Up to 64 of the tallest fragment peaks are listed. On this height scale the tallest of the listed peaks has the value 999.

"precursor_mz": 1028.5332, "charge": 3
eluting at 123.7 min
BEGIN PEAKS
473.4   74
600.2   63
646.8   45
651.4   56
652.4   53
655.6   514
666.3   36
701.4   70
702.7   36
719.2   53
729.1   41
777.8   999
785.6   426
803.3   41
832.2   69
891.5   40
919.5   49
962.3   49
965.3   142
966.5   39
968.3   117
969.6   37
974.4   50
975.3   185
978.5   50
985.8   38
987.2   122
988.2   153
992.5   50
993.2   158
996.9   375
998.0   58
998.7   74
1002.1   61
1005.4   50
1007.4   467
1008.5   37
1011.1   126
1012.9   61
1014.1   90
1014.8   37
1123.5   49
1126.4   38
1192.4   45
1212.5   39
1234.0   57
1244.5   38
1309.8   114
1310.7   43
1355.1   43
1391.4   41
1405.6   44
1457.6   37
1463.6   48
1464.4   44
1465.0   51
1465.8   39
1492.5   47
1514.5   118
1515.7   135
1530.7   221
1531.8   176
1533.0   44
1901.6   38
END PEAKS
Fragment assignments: 1212.5 -> y8+, 1309.8 -> y9+, 655.6 -> y9++, 729.1 -> y10++, 785.6 -> y11++, 1126.4 -> y17++, 719.2 -> b5+, 832.2 -> b6+, 919.5 -> b7+, 1123.5 -> b9+, 1514.5 -> b12+, 968.3 -> y6-H2O+, 1310.7 -> y9+ 13C, 1515.7 -> b12+ 13C
Proposed peptides: {"[TMT6plex]-STEATLSFGYLDP[Oxidation]FPPEERPEVK[TMT6plex]": 0.45}
Measured neutral mass: 3082.578 Da

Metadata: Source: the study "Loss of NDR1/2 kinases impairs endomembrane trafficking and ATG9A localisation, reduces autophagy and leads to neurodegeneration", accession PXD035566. The biological material was derived from Mus musculus. The sample: strain: C57BL/6J background; material: hippocampus; time: postnatal day 20; extract: total proteome (phospho-enrichment flow-through), high-pH reversed-phase fraction; tmt mix: 5 control and 5 Ndr1/2 double knockout hippocampi; fraction: high-pH fraction 4. Digested with trypsin. The peptide ions were fragmented by CID; the mass spectrometer was Orbitrap Eclipse. Expect fragment mass errors of up to 0.5 m/z.